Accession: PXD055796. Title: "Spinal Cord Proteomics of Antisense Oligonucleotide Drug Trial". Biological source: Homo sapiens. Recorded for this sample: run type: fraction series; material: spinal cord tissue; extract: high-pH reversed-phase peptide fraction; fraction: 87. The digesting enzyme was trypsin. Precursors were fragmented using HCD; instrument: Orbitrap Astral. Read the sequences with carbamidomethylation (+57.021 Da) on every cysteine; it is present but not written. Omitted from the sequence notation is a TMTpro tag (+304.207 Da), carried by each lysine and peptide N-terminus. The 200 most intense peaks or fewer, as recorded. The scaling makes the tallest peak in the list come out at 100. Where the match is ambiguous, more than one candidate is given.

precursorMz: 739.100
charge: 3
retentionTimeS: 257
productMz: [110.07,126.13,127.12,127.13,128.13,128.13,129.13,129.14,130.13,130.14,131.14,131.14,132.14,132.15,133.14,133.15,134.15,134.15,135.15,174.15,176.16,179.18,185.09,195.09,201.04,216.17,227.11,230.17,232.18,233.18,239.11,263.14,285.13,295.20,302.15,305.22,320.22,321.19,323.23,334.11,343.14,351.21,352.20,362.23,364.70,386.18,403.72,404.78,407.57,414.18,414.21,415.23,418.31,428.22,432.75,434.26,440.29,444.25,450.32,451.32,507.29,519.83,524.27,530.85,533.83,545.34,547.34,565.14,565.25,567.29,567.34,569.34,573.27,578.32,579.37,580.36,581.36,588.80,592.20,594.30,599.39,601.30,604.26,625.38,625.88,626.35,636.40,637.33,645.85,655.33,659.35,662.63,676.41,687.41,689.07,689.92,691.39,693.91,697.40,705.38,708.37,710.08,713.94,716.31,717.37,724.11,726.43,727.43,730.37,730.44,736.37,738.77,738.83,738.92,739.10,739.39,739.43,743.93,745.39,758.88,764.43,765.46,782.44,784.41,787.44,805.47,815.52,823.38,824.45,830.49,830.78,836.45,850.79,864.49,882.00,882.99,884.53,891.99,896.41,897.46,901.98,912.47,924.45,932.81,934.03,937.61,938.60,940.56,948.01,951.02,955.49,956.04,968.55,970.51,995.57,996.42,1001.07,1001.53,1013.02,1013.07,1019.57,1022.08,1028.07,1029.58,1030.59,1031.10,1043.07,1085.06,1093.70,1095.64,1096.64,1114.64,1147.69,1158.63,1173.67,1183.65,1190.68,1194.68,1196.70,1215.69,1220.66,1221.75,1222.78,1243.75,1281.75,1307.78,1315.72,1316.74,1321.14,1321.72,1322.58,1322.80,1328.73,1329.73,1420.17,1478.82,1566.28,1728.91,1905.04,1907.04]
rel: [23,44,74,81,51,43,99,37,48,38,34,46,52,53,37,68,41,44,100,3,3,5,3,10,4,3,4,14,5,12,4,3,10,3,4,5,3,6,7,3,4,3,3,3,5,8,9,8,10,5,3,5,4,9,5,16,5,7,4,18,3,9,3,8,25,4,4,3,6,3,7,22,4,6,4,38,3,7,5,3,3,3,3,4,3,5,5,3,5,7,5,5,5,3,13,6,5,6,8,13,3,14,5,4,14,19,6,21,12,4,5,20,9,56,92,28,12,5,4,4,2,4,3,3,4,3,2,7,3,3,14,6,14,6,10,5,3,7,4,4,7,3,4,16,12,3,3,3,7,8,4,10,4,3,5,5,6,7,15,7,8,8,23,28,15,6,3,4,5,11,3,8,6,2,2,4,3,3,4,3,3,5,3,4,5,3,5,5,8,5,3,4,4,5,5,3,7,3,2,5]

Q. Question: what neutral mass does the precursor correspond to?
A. 2214.278 Da, from (m/z − 1.00728) × 3.

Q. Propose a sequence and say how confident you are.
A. AKEEAITHFEK
Certainty: 0.99

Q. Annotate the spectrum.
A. reporter (135.15), reporter (129.13), parent^3+ (739.10), reporter (127.13), reporter (127.12), reporter (133.15), reporter (132.15), reporter (132.14), reporter (128.13), reporter (130.13), reporter (131.14), reporter (134.15), reporter (126.13), reporter (128.13), reporter (134.15), reporter (130.14), y2 (580.36), reporter (129.14), reporter (133.14), reporter (131.14), b4^2+ (533.83), imm H (110.07), b5^2+ (569.34), y3 (727.43), y1 (451.32), parent^3+ 13C (739.43), b2^2+ (404.78), y4 (864.49), intact tag (305.22), b7^2+ (676.41), y4^2+ (432.75), y2 13C (581.36)

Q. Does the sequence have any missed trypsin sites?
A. Missed sites: 1, after K2.

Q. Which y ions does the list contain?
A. y1, y2, y3 and y4.